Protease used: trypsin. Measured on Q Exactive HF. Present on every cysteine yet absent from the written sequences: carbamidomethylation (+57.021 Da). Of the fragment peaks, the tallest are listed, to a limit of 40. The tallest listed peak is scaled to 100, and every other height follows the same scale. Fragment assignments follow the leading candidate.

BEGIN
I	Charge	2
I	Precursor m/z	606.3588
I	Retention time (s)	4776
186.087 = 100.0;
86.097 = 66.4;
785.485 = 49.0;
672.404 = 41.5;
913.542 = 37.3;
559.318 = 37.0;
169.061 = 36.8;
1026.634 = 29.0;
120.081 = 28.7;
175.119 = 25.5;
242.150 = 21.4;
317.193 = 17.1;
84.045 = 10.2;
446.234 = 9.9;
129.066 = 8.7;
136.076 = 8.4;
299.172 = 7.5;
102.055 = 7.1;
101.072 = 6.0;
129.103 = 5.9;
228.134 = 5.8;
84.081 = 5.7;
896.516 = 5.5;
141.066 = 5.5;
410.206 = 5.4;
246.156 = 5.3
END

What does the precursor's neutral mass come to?
1210.703 Da, obtained as 2 × (m/z − 1.00728).

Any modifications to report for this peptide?
No, none.

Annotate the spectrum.
175.119  y1 +R
246.156  y2 +A
317.193  y3 +A
446.234  y4 +E
559.318  y5 +L
672.404  y6 +L
785.485  y7 +L
913.542  y8 +Q
1026.634  y9 +L
186.087  b2 +GQ
299.172  b3 +L
896.516  y8-NH3
169.061  b2-NH3
410.206  b4-NH3
242.150  QL internal
84.045  imm. E-H2O
86.097  imm. L/I
101.072  imm. Q
102.055  imm. E

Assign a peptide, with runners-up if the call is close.
GQLQLLLEAAR
Reliability: very high, 99%

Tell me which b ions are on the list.
b2 and b3.

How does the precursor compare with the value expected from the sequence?
A theoretical m/z of 606.3590 puts the error at -0.3 ppm.

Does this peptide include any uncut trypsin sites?
No site was missed.

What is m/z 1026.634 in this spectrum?
You are looking at y9 at m/z 1026.634, which corresponds to the last 9 residues (LQLLLEAAR), charge 1+.